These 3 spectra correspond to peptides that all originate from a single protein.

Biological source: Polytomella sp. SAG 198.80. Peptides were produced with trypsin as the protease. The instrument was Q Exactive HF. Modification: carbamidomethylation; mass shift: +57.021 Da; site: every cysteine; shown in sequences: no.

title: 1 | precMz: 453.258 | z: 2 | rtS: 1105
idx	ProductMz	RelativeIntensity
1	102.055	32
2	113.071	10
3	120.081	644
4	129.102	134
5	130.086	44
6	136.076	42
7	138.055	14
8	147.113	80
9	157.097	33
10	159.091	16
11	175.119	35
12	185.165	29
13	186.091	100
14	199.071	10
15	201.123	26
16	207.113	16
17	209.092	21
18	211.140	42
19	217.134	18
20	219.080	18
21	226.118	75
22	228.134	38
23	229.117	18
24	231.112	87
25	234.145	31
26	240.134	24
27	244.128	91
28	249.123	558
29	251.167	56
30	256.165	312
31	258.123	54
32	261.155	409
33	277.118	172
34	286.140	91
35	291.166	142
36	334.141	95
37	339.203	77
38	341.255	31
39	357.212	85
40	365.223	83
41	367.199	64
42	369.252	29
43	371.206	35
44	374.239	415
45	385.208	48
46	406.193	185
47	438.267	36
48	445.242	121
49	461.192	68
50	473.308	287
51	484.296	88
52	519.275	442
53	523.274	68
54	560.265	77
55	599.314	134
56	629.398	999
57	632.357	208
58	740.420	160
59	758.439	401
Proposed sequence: FEGVVLNK, confident, 99%
Fragment matches: 629.398 y_6, 120.081 Imm-F, 249.123 a_2, 374.239 y_3, 261.155 y_2, 758.439 y_7, 256.165 int(GVV), 473.308 y_4, 277.118 b_2, 129.102 y_1-H2O, 334.141 b_3, 244.128 y_2-NH3, 286.140 int(EGV), 357.212 y_3-NH3, 147.113 y_1, 385.208 int(EGVV), 130.086 y_1-NH3, 228.134 int(LN), 371.206 y_7-NH3^2, 157.097 int(GV), 102.055 Imm-E, 369.252 int(GVVL)

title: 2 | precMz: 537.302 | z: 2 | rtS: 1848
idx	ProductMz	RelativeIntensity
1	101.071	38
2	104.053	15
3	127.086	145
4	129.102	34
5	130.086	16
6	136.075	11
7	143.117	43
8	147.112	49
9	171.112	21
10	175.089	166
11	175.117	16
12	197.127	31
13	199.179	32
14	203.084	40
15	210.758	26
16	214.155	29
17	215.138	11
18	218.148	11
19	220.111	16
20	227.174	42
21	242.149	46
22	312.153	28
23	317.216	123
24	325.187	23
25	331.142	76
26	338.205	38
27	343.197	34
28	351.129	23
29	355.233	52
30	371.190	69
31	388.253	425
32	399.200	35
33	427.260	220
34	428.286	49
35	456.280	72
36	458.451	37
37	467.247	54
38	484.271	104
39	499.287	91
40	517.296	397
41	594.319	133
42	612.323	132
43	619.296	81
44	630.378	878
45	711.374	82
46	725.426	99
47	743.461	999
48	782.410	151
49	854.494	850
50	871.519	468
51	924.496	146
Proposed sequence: AMQLLEAGLK, confident, 99%
Fragment matches: 743.461 y_7, 630.378 y_6, 854.494 y_8-NH3, 871.519 y_8, 388.253 y_4, 517.296 y_5, 427.260 y_8-H2O^2, 175.089 a_2, 317.216 y_3, 484.271 int(QLLE), 499.287 y_5-H2O, 331.142 b_3, 371.190 int(LEAG), 355.233 int(QLL), 147.112 y_1, 242.149 int(QL), 143.117 int(GL-CO), 227.174 int(LL), 203.084 b_2, 101.071 Imm-Q, 129.102 y_1-H2O, 199.179 int(LL-CO), 214.155 int(QL-CO), 171.112 int(GL), 130.086 y_1-NH3, 104.053 Imm-M

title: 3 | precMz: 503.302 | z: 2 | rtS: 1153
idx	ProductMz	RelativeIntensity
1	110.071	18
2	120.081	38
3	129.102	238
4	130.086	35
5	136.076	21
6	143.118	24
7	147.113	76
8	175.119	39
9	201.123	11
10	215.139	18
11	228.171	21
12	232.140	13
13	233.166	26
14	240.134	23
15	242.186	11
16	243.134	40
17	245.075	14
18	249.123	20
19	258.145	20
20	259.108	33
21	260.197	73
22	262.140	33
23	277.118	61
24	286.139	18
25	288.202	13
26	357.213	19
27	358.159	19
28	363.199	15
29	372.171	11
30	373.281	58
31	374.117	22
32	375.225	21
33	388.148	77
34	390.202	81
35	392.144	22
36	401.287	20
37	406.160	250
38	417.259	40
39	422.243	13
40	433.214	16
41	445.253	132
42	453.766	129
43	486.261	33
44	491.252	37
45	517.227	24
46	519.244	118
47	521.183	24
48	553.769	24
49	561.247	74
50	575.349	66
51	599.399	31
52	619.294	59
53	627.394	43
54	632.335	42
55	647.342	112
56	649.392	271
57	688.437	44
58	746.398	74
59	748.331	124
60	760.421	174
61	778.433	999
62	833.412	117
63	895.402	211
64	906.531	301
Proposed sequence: VKEFELIK, confident, 99%
Fragment matches: 778.433 y_6, 906.531 y_7, 649.392 y_5, 406.160 int(EFE), 129.102 y_1-H2O, 760.421 y_6-H2O, 445.253 y_7-NH3^2, 453.766 y_7^2, 519.244 int(EFEL), 390.202 int(FEL), 388.148 int(EFE-H2O), 147.113 y_1, 260.197 y_2, 277.118 int(EF), 373.281 y_3, 243.134 int(EL), 120.081 Imm-F, 130.086 y_1-NH3, 259.108 int(EF-H2O), 240.134 int(KE-H2O), 228.171 b_2, 249.123 int(EF-CO), 258.145 int(KE), 357.213 b_3, 215.139 int(EL-CO), 242.186 y_2-H2O

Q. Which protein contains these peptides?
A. 50S ribosomal protein L5, chloroplastic (PPAR00522_LOCUS14896, A0A7S0V900, Polytomella parva).

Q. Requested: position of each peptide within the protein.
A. AMQLLEAGLK (75-84), VKEFELIK (85-92), FEGVVLNK (166-173).

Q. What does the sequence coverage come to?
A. 15% coverage, from 26 of 177 residues.